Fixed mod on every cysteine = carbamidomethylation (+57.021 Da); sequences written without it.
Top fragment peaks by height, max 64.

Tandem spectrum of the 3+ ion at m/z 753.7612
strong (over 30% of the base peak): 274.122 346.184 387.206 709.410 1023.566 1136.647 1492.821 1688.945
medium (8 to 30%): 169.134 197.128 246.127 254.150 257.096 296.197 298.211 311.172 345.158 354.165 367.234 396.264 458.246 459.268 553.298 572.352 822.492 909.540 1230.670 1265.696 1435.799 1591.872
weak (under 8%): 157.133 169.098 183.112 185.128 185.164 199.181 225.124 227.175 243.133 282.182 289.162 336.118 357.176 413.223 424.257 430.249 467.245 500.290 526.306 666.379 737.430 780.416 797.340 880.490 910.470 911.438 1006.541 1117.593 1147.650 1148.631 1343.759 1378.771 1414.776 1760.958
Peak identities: 289.162 is y3 +GGR, 346.184 is y4 +G, 459.268 is y5 +I, 572.352 is y6 +L, 709.410 is y7 +H, 822.492 is y8 +L, 1023.566 is y10 +NS, 1136.647 is y11 +I, 1265.696 is y12 +E, 1378.771 is y13 +L, 1435.799 is y14 +G, 1492.821 is y15 +G, 1591.872 is y16 +V, 1688.945 is y17 +P, 880.490 is y18^2 +A, 274.122 is b2 +LC, 387.206 is b3 +I, 500.290 is b4 +L, 1006.541 is y10-NH3, 246.127 is a2, 157.133 is int. LA-CO, 169.098 is int. AP, 169.134 is int. PV-CO, 185.128 is int. LA, 197.128 is int. PV, 199.181 is int. IL-CO, 225.124 is int. LE-H2O, 227.175 is int. IL, 243.133 is int. LE, 254.150 is int. PVG, 282.182 is int. LAP, 298.211 is int. ILA, 311.172 is int. PVGG, 357.176 is int. EIN, 424.257 is int. PVGGL, 458.246 is int. CILA, 553.298 is int. PVGGLE
Peptide call: LCILAPVGGLEINSLHLIGGGR (confidence 99%)
Elemental formula: C100H171N29O28S; Calculated monoisotopic mass: 2258.2569 Da; Cleavages seen: 17 of 21; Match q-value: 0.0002; Protein match: Enoyl reductase (ER) domain-containing protein (BJF96_g9515, A0A2J8BQV4); Position in protein: 261-282; Organism: Verticillium dahliae; Measured neutral mass: 2258.262 Da; Residues the ladder does not order: L1-C2, N13-S14, G20-R22

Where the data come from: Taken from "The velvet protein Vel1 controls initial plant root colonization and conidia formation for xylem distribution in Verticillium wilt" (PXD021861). The material is from Verticillium dahliae JR2. Sample conditions: strain: JR2; material: mycelium; medium: potato dextrose medium; time: 72 h growth; extract: GFP-Trap affinity pull-down. The proteins underwent trypsin digestion. These spectra were measured on Q Exactive HF. Fragment peaks have been charge-reduced to 1+ wherever their charge could be determined.